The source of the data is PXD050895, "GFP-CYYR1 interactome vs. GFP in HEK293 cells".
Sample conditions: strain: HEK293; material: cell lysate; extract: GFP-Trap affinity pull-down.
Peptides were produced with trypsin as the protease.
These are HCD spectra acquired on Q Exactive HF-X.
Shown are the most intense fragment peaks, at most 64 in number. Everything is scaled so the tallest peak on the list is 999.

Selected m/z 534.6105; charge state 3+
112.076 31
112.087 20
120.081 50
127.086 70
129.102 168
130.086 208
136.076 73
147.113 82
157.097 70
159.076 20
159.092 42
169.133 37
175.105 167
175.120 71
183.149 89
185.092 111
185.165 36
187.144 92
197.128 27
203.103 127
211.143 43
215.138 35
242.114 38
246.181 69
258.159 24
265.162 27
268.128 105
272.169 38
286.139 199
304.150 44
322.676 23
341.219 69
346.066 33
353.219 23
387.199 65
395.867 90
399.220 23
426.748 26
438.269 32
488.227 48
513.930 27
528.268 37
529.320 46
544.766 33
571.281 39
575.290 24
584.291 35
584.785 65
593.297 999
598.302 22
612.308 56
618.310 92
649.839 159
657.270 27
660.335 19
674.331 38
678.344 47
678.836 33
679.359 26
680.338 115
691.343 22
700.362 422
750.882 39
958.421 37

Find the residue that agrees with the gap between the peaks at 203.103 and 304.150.
Subtraction gives 101.047, which matches the residue mass of threonine (T) (101.048).

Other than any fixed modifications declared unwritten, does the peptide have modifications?
Modifications to report: none.

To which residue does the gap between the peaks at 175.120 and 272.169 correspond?
For a gap of 97.049, the match is proline (P), with residue mass 97.053.

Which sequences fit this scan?
TTTLPISDEDRTPR
ID confidence: 99%

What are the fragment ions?
175.120 -> y1; 272.169 -> y2; 529.320 -> y4; 265.162 -> y4²⁺; 322.676 -> y5²⁺; 387.199 -> y6²⁺; 488.227 -> y8²⁺; 544.766 -> y9²⁺; 593.297 -> y10²⁺; 649.839 -> y11²⁺; 700.362 -> y12²⁺; 750.882 -> y13²⁺; 203.103 -> b2; 304.150 -> b3; 958.421 -> y8-NH3; 584.291 -> y10-H2O²⁺; 584.785 -> y10-NH3²⁺; 185.092 -> b2-H2O; 286.139 -> b3-H2O; 399.220 -> b4-H2O; 175.105 -> a2; 183.149 -> internal-LP-CO; 187.144 -> internal-TL-CO; 197.128 -> internal-TL-H2O; 211.143 -> internal-LP; 215.138 -> internal-TL; 657.270 -> internal-PISDED; 112.087 -> immonium R-NH3

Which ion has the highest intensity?
What appears at m/z 593.297 is y10²⁺, namely the last 10 residues (PISDEDRTPR), charge 2+.

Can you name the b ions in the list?
b2 and b3.